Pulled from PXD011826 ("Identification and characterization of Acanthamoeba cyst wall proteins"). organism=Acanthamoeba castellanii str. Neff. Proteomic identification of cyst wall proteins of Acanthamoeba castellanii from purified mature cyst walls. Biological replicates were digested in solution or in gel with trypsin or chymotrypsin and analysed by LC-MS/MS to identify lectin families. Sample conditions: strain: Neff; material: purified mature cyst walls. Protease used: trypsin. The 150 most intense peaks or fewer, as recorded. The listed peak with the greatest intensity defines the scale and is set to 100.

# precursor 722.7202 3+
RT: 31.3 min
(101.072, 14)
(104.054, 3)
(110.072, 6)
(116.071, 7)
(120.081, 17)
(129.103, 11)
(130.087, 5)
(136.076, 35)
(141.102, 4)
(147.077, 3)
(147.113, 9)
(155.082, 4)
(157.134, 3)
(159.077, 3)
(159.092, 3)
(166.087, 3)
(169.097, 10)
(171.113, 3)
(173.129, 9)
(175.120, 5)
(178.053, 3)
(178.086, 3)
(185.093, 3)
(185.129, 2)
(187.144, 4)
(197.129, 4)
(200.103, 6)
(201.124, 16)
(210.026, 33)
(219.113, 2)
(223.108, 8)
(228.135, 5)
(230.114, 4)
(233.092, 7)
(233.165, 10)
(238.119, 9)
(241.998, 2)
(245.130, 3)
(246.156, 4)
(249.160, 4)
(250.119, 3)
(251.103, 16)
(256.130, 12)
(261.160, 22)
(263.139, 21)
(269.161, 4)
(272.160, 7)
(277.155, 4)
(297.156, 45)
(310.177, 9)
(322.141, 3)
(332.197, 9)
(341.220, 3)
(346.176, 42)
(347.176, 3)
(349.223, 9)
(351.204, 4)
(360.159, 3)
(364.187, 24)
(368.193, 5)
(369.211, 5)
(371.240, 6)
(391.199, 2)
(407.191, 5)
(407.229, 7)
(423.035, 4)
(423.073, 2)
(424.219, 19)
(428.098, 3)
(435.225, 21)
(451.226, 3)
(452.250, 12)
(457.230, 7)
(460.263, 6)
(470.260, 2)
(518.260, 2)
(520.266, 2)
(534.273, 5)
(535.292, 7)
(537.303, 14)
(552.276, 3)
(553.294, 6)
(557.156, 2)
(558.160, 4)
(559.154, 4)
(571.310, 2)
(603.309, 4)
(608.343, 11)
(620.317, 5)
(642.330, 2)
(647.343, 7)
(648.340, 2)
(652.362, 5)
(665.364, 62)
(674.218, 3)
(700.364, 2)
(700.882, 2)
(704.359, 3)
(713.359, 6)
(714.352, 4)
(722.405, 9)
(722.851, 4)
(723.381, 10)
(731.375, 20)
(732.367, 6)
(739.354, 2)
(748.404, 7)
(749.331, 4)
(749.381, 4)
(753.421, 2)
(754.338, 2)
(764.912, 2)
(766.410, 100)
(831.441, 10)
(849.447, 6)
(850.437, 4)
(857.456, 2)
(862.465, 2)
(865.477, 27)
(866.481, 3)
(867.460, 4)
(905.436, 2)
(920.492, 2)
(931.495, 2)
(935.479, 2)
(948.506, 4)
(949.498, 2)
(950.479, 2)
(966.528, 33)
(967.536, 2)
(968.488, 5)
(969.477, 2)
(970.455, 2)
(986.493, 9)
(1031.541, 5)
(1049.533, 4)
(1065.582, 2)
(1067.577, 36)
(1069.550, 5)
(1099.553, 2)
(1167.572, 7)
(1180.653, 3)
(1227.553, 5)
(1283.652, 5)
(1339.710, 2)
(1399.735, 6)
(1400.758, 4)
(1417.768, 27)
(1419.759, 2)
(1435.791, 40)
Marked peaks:
y1 +K	147.113
y2 +Y	310.177
y3 +N	424.219
y4 +L	537.303
y5 +A	608.343
y6 +G	665.364
y7 +T	766.410
y8 +V	865.477
y9 +T	966.528
y10 +T	1067.577
y11 +L	1180.653
y14 +PGT	1435.791
b2 +YS	251.103
b3 +L	364.187
b4 +A	435.225
b6 +PA	603.309
b7 +Q	731.375
b10 +PGT	986.493
b14	1400.758
y1-H2O	129.103
y1-NH3	130.087
y2-NH3++	147.077
y3-NH3	407.191
y7-H2O	748.404
y7-NH3	749.381
y9-H2O	948.506
y14-H2O	1417.768
y17-H2O++	857.456
b2-H2O	233.092
b3-H2O	346.176
b7-H2O	713.359
b7-NH3	714.352
b10-H2O	968.488
b10-NH3	969.477
b13-H2O	1283.652
a2	223.108
a4	407.229
internal AP-CO	141.102
internal PG	155.082
internal LA-CO	157.134
internal GT	159.077
internal AP	169.097
internal SL-CO	173.129
internal LA	185.129
internal AQ	200.103
internal SL	201.124
internal LN	228.135
internal TGA	230.114
internal PGT-H2O	238.119
internal PGT	256.130
internal SLA	272.160
internal PAQ	297.156
internal APAQ	368.193
internal SLAP	369.211
internal LNY	391.199
internal PGTLT	470.260
internal PAQPGT	552.276
internal PGTLTT	571.310
Imm-Q	101.072
Imm-Y	136.076
b3-H2O iso1	347.176
y8 iso1	866.481
y9 iso1	967.536
Proposed peptide: YSLAPAQPGTLTTVTGALNYK
Estimated confidence: 0.99
Modifications: none | Monoisotopic mass: 2165.1368 Da | Share of listed intensity explained: 66% | Cleavages seen: 16 of 20 | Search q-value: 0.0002 | Protein's organism: Acanthamoeba castellanii | Measured neutral mass: 2165.139 Da